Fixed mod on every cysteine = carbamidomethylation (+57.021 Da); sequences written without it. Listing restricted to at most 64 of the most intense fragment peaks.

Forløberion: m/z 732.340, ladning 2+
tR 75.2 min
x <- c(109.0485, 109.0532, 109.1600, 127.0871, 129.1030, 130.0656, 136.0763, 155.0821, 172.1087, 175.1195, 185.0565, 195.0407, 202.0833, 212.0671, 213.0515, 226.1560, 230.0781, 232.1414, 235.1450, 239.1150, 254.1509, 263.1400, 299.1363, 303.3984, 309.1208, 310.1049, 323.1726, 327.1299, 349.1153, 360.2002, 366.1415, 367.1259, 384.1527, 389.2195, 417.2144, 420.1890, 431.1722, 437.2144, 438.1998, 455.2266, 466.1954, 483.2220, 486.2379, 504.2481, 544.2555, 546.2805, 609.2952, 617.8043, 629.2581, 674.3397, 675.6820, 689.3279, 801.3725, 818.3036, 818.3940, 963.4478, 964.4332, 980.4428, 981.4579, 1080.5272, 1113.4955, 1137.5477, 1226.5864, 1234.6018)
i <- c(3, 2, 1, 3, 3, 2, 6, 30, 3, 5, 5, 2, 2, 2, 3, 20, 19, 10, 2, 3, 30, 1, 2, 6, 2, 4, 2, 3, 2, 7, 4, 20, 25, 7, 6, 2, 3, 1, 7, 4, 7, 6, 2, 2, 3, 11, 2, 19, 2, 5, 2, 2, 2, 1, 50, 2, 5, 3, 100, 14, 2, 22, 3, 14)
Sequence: DNPGVYSGQWQGR
Estimated probability: 0.99
Mods: none; Calculated mass: 1462.6589 Da; Bonds covered: 10 of 12; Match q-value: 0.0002; Protein's organism: Drosophila melanogaster; Precursor neutral mass: 1462.665 Da; Order not shown by the fragments: D1-N2, S7-G8
Annotated peaks: 175.1195 [y1]; 232.1414 [y2]; 360.2002 [y3]; 546.2805 [y4]; 674.3397 [y5]; 818.3940 [y7]; 981.4579 [y8]; 1080.5272 [y9]; 1137.5477 [y10]; 1234.6018 [y11]; 617.8043 [y11^2]; 230.0781 [b2]; 327.1299 [b3]; 384.1527 [b4]; 483.2220 [b5]; 801.3725 [y7-NH3]; 963.4478 [y8-H2O]; 964.4332 [y8-NH3]; 609.2952 [y11-NH3^2]; 212.0671 [b2-H2O]; 213.0515 [b2-NH3]; 309.1208 [b3-H2O]; 310.1049 [b3-NH3]; 366.1415 [b4-H2O]; 367.1259 [b4-NH3]; 466.1954 [b5-NH3]; 629.2581 [b6-NH3]; 202.0833 [a2]; 299.1363 [a3]; 455.2266 [a5]; 127.0871 [int PG-CO]; 155.0821 [int PG]; 235.1450 [int VY-CO]; 254.1509 [int PGV]; 263.1400 [int VY]; 417.2144 [int PGVY]; 504.2481 [int PGVYS]; 136.0763 [imm(Y)]

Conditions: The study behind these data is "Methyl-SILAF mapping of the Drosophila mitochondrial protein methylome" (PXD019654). Species: Drosophila melanogaster. Protease: trypsin. For these spectra the fragmentation method was HCD.